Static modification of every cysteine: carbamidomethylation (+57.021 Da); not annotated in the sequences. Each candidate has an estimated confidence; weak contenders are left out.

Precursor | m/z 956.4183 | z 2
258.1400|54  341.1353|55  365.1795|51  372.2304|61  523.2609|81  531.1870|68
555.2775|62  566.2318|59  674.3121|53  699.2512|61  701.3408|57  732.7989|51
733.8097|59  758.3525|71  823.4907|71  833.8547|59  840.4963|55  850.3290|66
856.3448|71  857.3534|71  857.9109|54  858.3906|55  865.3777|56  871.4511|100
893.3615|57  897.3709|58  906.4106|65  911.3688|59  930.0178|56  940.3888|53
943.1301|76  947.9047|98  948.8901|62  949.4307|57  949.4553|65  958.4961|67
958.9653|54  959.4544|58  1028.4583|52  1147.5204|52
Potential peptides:
  TVYGGGCSEMLMAHAVTQ 0.50
  QSSGSANAGFNSNRANSSR 0.15
  none of these 0.35
Observed mass: 1910.822 Da
Fragment ions for the leading candidate: y5 at 555.2775 | b9-H2O at 893.3615 | y17-NH3(2+) at 897.3709 | b9 at 911.3688 | precursor-NH3(2+) at 947.9047

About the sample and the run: Experimental condition: organism: Macaca fascicularis; material: sperm. The sample was digested using trypsin. Which instrument? timsTOF Pro.